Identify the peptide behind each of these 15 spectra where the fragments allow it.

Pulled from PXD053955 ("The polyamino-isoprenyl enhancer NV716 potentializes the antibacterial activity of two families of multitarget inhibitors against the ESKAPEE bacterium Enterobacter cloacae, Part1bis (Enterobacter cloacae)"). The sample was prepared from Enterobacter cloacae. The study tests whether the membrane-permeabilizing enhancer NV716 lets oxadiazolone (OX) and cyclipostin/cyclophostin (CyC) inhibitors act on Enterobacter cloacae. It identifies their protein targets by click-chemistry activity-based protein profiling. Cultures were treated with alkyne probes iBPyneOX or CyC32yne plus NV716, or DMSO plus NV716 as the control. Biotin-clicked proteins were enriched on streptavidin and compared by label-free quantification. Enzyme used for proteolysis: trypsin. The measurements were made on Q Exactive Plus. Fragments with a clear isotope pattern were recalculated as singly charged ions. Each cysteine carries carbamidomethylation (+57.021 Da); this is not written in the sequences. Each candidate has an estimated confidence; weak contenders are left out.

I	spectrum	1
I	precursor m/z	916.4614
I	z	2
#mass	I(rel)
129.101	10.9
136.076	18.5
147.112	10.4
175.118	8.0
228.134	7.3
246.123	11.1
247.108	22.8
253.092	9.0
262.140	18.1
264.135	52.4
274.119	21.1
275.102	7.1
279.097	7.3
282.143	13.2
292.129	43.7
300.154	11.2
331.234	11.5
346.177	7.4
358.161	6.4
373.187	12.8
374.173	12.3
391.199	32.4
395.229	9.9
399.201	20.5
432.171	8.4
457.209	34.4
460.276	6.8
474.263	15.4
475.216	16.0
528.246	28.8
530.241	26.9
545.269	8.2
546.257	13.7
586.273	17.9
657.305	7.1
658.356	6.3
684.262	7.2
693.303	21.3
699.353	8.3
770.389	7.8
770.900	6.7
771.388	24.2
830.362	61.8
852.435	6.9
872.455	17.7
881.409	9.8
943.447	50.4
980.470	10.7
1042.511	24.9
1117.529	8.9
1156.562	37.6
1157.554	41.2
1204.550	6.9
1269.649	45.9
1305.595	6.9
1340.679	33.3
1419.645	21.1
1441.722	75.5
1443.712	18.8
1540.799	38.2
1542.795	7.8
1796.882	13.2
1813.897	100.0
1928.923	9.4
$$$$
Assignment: QYVTALNVIHYMHDK, 99%
Calculated mass: 1830.9087 Da
Intensity explained: 63%
Neutral mass: 1830.908 Da
Residues whose order the peaks leave open: none
Peak annotations: 129.101: y1-H2O, 136.076: Y immonium, 147.112: y1, 228.134: internal-LN, 253.092: internal-HD, 262.140: y2, 264.135: a2, 274.119: b2-H2O, 275.102: b2-NH3, 292.129: b2, 373.187: b3-H2O, 374.173: b3-NH3, 391.199: b3, 399.201: y3, 432.171: internal-HYM, 475.216: b4-NH3, 530.241: y4, 545.269: b5-H2O, 546.257: b5-NH3, 658.356: b6-H2O, 693.303: y5, 770.900: y13^2, 830.362: y6, 852.435: y14^2, 872.455: b8-NH3, 943.447: y7, 1042.511: y8, 1156.562: y9, 1157.554: y9 iso1, 1269.649: y10, 1340.679: y11, 1441.722: y12, 1540.799: y13

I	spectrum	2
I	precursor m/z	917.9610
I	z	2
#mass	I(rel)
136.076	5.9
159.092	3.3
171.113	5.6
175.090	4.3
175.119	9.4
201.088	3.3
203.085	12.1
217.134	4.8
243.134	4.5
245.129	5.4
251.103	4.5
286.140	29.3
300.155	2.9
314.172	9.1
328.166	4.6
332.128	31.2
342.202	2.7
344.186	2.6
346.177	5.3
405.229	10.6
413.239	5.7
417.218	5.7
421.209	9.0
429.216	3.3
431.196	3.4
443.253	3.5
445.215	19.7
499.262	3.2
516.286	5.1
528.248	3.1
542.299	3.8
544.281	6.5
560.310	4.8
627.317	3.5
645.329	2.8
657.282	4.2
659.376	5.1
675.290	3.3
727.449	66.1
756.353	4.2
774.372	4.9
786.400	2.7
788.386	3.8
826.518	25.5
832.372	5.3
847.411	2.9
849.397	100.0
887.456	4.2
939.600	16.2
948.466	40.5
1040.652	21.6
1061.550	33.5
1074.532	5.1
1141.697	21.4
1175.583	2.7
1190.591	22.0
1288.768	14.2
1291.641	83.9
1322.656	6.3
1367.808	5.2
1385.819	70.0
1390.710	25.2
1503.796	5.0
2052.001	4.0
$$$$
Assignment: MAELVTELVPTMDMVR, 99%
Calculated mass: 1833.9039 Da
Intensity explained: 55%
Neutral mass: 1833.907 Da
Residues whose order the peaks leave open: M1-A2, P10-D13, M14-V15
Peak annotations: 175.090: a2, 175.119: y1, 201.088: internal-AE, 203.085: b2, 243.134: internal-EL, 314.172: internal-AEL, 332.128: b3, 342.202: internal-ELV, 344.186: internal-TEL, 405.229: y3, 413.239: internal-AELV, 417.218: a4, 429.216: internal-VPTM, 443.253: internal-ELVT, 445.215: b4, 516.286: a5, 544.281: b5, 627.317: b6-H2O, 645.329: b6, 675.290: internal-PTMDMV, 774.372: b7, 832.372: y7-NH3, 849.397: y7, 887.456: b8, 948.466: y8, 1061.550: y9, 1190.591: y10, 1291.641: y11, 1390.710: y12, 1503.796: y13

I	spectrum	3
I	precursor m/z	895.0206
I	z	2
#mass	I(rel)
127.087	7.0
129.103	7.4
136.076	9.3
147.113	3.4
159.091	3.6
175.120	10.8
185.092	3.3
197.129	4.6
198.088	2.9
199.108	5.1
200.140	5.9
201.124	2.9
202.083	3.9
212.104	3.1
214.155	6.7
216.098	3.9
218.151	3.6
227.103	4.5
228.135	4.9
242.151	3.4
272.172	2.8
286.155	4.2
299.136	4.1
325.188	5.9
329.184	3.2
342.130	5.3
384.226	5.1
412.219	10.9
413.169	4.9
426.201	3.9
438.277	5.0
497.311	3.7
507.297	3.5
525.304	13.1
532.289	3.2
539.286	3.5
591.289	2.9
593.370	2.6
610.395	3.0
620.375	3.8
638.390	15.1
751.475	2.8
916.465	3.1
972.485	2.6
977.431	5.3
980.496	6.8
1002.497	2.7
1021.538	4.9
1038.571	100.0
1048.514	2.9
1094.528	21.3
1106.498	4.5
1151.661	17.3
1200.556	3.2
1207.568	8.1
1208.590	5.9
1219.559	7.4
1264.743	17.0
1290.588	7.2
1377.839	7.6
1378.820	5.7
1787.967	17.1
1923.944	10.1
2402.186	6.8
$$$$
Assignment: SPNILLIPGTSSLAHLR, 90%
Calculated mass: 1788.0258 Da
Intensity explained: 54%
Neutral mass: 1788.027 Da
Residues whose order the peaks leave open: S1-P2, P8-L16
Peak annotations: 175.120: y1, 185.092: b2, 200.140: internal-NI-CO, 201.124: internal-SL, 212.104: internal-PN, 228.135: internal-NI, 299.136: b3, 325.188: internal-PNI, 384.226: a4, 412.219: b4, 438.277: internal-PNIL, 497.311: a5, 507.297: b5-H2O, 525.304: b5, 610.395: a6, 620.375: b6-H2O, 638.390: b6, 751.475: b7, 1021.538: y10-NH3, 1038.571: y10, 1151.661: y11, 1264.743: y12, 1377.839: y13, 1378.820: y13 iso1

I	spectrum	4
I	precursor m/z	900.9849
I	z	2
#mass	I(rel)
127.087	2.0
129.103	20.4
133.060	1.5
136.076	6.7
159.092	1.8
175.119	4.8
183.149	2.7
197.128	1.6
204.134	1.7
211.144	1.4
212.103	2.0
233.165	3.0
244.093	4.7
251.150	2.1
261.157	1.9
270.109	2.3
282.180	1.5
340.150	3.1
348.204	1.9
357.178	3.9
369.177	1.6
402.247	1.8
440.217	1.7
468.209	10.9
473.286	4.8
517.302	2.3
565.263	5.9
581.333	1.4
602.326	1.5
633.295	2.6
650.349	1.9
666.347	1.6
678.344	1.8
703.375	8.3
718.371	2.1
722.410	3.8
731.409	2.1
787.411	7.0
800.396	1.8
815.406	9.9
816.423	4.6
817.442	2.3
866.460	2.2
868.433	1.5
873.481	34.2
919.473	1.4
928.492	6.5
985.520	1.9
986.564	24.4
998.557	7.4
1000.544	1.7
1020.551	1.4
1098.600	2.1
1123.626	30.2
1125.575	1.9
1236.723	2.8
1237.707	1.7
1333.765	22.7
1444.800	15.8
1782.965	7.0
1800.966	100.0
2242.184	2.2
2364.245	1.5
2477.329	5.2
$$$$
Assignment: [Gln->pyro-Glu]-QIDQPLHLGITEAGGLR, 99%
Calculated mass: 1799.9530 Da
Intensity explained: 78%
Neutral mass: 1799.955 Da
Residues whose order the peaks leave open: Q1-D3, G14-L16
Peak annotations: 175.119: y1, 183.149: internal-PL-CO, 197.128: a2, 211.144: internal-PL, 244.093: internal-DQ, 251.150: internal-LH, 340.150: b3, 348.204: internal-PLH, 357.178: internal-IDQ, 402.247: y4, 440.217: a4, 468.209: b4, 473.286: y5, 565.263: b5, 602.326: y6, 650.349: a6, 678.344: b6, 703.375: y7, 722.410: y14-H2O^2, 731.409: y14^2, 787.411: a7, 815.406: b7, 816.423: b7 iso1, 873.481: y9, 928.492: b8, 985.520: b9, 986.564: y10, 1098.600: b10, 1123.626: y11, 1236.723: y12, 1237.707: y12 iso1, 1333.765: y13, 1444.800: y14-NH3, 1800.966: precursor

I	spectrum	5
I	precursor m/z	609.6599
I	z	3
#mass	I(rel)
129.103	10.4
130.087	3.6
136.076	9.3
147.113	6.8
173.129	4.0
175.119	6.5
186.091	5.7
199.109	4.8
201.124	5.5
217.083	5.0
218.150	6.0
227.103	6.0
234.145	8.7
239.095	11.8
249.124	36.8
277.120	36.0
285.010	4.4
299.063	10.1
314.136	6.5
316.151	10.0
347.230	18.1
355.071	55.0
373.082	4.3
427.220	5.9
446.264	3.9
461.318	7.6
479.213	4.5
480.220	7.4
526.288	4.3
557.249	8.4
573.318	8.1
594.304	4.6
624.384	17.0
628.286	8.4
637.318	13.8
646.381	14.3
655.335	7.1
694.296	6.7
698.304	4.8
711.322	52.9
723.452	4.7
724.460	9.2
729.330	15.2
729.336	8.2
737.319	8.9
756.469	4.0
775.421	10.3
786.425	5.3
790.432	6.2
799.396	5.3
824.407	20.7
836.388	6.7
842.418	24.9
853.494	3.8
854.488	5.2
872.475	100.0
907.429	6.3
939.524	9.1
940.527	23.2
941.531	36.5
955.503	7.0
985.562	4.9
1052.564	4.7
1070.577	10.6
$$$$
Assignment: HYQQATLLPESLVEAK, 99%
Calculated mass: 1825.9574 Da
Intensity explained: 43%
Neutral mass: 1825.958 Da
Residues whose order the peaks leave open: H1-Q4, S11-L12, V13-E14
Peak annotations: 129.103: y1-H2O, 130.087: y1-NH3, 136.076: Y immonium, 147.113: y1, 201.124: y2-NH3, 218.150: y2, 314.136: internal-PES, 427.220: internal-LPES, 446.264: y4, 526.288: internal-PESLV, 557.249: b4, 628.286: b5, 646.381: y6, 655.335: internal-PESLVE, 711.322: b6-H2O, 729.330: b6, 775.421: y7, 824.407: b7-H2O, 842.418: b7, 872.475: y8, 955.503: b8, 985.562: y9, 1052.564: b9

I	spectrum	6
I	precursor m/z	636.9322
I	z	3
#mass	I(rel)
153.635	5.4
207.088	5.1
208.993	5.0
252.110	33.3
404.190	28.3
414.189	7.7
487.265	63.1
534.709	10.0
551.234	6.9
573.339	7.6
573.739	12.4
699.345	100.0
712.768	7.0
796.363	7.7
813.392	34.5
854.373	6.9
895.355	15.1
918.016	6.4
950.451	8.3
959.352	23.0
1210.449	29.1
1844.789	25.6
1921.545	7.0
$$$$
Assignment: HNQSM[Oxidation]GGACHNPDSPQR, 90%
Calculated mass: 1907.7751 Da
Intensity explained: 69%
Neutral mass: 1907.775 Da
Residues whose order the peaks leave open: H1-N2, Q3-C9, P12-D13, S14-R17
Peak annotations: 252.110: b2, 487.265: y4, 699.345: y6, 796.363: y7-NH3, 813.392: y7, 895.355: b9-CH4SO, 950.451: y8, 959.352: b9, 1210.449: b11

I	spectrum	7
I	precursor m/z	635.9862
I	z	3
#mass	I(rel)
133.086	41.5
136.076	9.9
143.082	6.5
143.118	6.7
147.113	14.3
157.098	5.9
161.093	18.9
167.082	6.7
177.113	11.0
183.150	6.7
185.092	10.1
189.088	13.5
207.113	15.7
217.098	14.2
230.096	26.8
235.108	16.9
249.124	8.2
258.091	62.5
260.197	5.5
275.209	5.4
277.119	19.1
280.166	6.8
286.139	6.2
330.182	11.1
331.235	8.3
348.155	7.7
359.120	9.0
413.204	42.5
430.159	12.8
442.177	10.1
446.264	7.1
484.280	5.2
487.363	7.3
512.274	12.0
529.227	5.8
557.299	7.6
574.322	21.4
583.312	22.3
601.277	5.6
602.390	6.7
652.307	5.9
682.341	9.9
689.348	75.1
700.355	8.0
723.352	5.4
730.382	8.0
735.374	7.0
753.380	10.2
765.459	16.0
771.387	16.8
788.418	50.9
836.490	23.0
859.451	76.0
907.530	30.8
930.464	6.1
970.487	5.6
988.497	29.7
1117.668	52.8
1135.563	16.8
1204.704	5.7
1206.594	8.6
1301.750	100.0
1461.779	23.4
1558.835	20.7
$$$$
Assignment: TSPSIDVAFEAVDQDAIK, 99%
Calculated mass: 1904.9367 Da
Intensity explained: 45%
Neutral mass: 1904.937 Da
Residues whose order the peaks leave open: T1-S2, S4-D6
Peak annotations: 147.113: y1, 161.093: a2, 189.088: b2, 260.197: y2, 286.139: b3, 331.235: y3, 348.155: internal-AFE, 359.120: internal-DQD, 413.204: internal-PSID, 430.159: internal-DQDA, 446.264: y4, 512.274: internal-PSIDV, 557.299: y5-NH3, 574.322: y5, 583.312: internal-PSIDVA, 601.277: b6, 682.341: b7-H2O, 689.348: y6, 700.355: b7, 753.380: b8-H2O, 771.387: b8, 788.418: y7, 859.451: y8, 970.487: y9-H2O, 988.497: y9, 1135.563: y10, 1206.594: y11

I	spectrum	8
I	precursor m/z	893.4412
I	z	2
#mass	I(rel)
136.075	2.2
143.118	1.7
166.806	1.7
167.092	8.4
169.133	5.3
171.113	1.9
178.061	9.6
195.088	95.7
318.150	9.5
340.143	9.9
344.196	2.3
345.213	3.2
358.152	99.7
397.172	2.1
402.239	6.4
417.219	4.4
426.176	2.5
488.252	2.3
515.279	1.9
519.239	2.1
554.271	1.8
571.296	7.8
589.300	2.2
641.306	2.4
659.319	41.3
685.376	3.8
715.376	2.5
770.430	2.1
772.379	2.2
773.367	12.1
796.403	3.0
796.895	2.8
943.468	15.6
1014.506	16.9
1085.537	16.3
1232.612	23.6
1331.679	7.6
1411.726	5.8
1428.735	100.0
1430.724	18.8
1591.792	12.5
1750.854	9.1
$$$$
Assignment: GHYPVFAAGLNPCGPTK, 99%
Calculated mass: 1784.8668 Da
Intensity explained: 84%
Neutral mass: 1784.868 Da
Residues whose order the peaks leave open: G1-H2, G9-L10, P12-C13, P15-K17
Peak annotations: 136.075: Y immonium, 143.118: internal-GL-CO, 167.092: a2, 171.113: internal-GL, 195.088: b2, 340.143: b3-H2O, 344.196: internal-PVF, 345.213: y3, 358.152: b3, 402.239: y4, 554.271: b5, 641.306: y6-H2O, 659.319: y6, 772.379: b7, 773.367: y7, 796.403: y15^2, 796.895: y15^2 iso1, 943.468: y9, 1014.506: y10, 1085.537: y11, 1232.612: y12, 1331.679: y13, 1428.735: y14, 1591.792: y15

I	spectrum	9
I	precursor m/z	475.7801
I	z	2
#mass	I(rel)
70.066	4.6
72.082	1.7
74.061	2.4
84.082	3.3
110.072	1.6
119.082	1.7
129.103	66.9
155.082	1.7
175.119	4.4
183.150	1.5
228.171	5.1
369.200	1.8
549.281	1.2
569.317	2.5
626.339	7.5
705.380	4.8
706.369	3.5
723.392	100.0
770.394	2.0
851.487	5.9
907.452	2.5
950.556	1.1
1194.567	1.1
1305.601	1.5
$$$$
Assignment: VKPGSLGHR, 98%
Calculated mass: 949.5457 Da
Intensity explained: 65%
Neutral mass: 949.546 Da
Residues whose order the peaks leave open: S5-L6, G7-H8
Peak annotations: 70.066: P immonium, 72.082: V immonium, 84.082: K-NH3 immonium, 110.072: H immonium, 155.082: internal-PG, 175.119: y1, 228.171: b2, 369.200: y3, 549.281: internal-PGSLGH, 569.317: y5, 626.339: y6, 705.380: y7-H2O, 706.369: y7-NH3, 723.392: y7, 851.487: y8, 950.556: precursor

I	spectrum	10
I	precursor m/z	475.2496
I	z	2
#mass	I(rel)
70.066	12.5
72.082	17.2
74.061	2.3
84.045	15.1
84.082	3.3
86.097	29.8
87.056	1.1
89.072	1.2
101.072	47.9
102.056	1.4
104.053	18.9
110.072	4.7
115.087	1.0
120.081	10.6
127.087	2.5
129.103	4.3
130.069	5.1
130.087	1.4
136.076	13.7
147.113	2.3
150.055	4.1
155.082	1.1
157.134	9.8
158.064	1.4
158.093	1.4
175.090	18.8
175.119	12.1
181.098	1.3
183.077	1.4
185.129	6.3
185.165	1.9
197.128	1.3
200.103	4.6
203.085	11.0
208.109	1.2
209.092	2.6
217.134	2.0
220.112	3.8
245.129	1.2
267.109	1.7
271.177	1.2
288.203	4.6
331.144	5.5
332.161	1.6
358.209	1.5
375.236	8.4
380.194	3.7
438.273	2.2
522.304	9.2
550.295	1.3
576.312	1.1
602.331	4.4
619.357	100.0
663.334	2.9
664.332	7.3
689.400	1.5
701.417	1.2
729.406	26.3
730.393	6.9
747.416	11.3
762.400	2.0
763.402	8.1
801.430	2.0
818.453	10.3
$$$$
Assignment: MAQPFSLR, 99%
Calculated mass: 948.4851 Da
Intensity explained: 74%
Neutral mass: 948.485 Da
Residues whose order the peaks leave open: none
Peak annotations: 70.066: P immonium, 84.045: Q-NH3 immonium, 86.097: L/I immonium, 101.072: Q immonium, 104.053: M immonium, 120.081: F immonium, 158.093: y1-NH3, 175.090: a2, 175.119: y1, 200.103: internal-AQ, 203.085: b2, 217.134: internal-PF-CO, 245.129: internal-PF, 271.177: y2-NH3, 288.203: y2, 331.144: b3, 332.161: internal-PFS, 358.209: y3-NH3, 375.236: y3, 522.304: y4, 602.331: y5-NH3, 619.357: y5, 729.406: y6-H2O, 730.393: y6-NH3, 747.416: y6, 801.430: y7-NH3, 818.453: y7

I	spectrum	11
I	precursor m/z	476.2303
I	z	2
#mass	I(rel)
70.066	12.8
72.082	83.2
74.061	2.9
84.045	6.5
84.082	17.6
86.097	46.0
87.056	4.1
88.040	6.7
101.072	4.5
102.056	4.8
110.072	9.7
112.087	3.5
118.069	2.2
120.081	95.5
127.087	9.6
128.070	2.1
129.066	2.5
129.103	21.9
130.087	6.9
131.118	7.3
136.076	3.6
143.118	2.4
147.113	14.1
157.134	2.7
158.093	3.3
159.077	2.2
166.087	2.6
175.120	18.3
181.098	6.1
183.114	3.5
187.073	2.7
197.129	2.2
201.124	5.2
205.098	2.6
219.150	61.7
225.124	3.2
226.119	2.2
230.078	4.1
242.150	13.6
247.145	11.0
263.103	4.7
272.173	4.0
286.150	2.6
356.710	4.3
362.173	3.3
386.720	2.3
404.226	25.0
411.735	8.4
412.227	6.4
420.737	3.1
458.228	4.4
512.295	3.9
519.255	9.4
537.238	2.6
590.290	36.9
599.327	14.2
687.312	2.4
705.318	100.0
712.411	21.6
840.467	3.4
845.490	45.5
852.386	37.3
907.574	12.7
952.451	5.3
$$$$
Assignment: VFDADTQR, 95%
Calculated mass: 950.4458 Da
Intensity explained: 59%
Neutral mass: 950.446 Da
Residues whose order the peaks leave open: T6-Q7
Peak annotations: 72.082: V immonium, 74.061: T immonium, 84.045: Q-NH3 immonium, 88.040: D immonium, 101.072: Q immonium, 112.087: R-NH3 immonium, 120.081: F immonium, 158.093: y1-NH3, 159.077: internal-DA-CO, 175.120: y1, 187.073: internal-DA, 219.150: a2, 247.145: b2, 263.103: internal-FD, 286.150: y2-NH3, 362.173: b3, 404.226: y3, 519.255: y4, 590.290: y5, 687.312: y6-H2O, 705.318: y6, 852.386: y7

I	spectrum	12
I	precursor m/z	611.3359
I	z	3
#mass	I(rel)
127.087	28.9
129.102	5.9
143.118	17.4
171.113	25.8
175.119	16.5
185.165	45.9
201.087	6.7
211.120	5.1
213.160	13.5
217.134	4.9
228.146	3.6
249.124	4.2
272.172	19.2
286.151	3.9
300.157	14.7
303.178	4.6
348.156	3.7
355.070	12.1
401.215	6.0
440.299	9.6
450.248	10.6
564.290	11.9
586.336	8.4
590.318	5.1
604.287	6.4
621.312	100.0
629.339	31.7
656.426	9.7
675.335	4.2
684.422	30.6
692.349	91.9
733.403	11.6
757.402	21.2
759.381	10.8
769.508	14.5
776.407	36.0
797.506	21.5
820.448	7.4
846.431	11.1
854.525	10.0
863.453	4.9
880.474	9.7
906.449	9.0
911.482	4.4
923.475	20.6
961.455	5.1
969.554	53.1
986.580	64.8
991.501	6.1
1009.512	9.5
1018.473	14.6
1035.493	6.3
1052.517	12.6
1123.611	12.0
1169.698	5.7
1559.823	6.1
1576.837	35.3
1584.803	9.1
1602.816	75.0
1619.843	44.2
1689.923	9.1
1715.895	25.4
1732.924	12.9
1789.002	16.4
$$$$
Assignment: unknown
Neutral mass: 1830.986 Da

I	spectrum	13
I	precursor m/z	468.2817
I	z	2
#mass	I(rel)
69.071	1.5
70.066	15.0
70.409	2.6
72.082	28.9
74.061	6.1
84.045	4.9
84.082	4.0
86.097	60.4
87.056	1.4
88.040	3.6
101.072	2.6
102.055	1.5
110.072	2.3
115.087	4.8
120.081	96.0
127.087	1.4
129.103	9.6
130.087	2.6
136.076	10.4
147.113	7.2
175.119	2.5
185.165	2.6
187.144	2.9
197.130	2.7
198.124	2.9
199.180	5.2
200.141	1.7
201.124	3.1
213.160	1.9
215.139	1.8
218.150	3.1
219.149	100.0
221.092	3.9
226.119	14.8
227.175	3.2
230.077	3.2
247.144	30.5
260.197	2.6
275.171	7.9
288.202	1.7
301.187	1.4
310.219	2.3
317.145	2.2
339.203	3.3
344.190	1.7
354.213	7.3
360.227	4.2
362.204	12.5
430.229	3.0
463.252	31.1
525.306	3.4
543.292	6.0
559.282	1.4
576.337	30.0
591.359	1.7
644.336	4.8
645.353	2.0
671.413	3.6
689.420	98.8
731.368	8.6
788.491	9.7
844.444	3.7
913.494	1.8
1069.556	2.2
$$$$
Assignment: FVLLTSGAK, 99%
Calculated mass: 934.5488 Da
Intensity explained: 81%
Neutral mass: 934.549 Da
Residues whose order the peaks leave open: none
Peak annotations: 72.082: V immonium, 74.061: T immonium, 84.082: K-NH3 immonium, 86.097: L/I immonium, 120.081: F immonium, 129.103: y1-H2O, 130.087: y1-NH3, 147.113: y1, 185.165: internal-VL-CO, 187.144: internal-LT-CO, 197.130: internal-LT-H2O, 199.180: internal-LL-CO, 200.141: y2-H2O, 201.124: y2-NH3, 213.160: internal-VL, 215.139: internal-LT, 218.150: y2, 219.149: a2, 227.175: internal-LL, 247.144: b2, 275.171: y3, 317.145: internal-TSGA, 344.190: y4-H2O, 360.227: b3, 362.204: y4, 463.252: y5, 576.337: y6, 671.413: y7-H2O, 689.420: y7, 788.491: y8

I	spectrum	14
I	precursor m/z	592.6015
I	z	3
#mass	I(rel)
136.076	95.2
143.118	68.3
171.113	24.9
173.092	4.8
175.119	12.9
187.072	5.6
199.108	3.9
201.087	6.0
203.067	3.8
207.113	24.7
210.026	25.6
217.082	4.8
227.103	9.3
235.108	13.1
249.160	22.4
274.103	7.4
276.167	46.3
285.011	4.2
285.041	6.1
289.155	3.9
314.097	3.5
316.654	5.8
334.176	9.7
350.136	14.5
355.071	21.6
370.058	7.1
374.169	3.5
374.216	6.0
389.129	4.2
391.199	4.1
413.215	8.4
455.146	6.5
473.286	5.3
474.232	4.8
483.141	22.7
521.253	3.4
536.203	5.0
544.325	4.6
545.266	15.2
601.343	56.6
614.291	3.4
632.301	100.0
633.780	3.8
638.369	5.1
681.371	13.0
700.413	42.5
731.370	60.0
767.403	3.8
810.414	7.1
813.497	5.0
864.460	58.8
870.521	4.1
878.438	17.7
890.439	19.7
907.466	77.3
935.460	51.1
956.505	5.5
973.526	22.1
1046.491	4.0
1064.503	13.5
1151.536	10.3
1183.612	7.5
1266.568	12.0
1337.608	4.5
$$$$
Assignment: unidentified
Neutral mass: 1774.783 Da

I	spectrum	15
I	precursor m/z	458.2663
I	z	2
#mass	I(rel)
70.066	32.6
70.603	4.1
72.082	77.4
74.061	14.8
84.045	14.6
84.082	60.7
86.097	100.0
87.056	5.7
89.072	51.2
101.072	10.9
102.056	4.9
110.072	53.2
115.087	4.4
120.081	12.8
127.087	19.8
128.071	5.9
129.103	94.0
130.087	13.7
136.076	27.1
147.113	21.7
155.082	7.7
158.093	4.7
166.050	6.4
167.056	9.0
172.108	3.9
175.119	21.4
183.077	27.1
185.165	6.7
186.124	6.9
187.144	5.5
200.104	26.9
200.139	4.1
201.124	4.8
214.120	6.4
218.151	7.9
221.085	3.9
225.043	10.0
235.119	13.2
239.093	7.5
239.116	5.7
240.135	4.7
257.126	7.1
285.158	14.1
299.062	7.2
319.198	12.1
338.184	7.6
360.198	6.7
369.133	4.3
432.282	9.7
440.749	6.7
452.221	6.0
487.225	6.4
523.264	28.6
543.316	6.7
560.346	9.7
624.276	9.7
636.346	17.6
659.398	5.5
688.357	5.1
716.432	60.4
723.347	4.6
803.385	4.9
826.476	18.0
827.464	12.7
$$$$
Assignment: AQGVQLTAK, 98%
Calculated mass: 914.5185 Da
Intensity explained: 59%
Neutral mass: 914.518 Da
Residues whose order the peaks leave open: A1-Q2
Peak annotations: 72.082: V immonium, 74.061: T immonium, 84.045: Q-NH3 immonium, 84.082: K-NH3 immonium, 86.097: L/I immonium, 101.072: Q immonium, 129.103: y1-H2O, 130.087: y1-NH3, 147.113: y1, 172.108: a2, 183.077: b2-NH3, 200.104: b2, 200.139: y2-H2O, 201.124: y2-NH3, 218.151: y2, 239.116: b3-H2O, 257.126: b3, 285.158: internal-QGV, 319.198: y3, 338.184: b4-H2O, 432.282: y4, 543.316: y5-NH3, 560.346: y5, 716.432: y7, 826.476: y8-H2O, 827.464: y8-NH3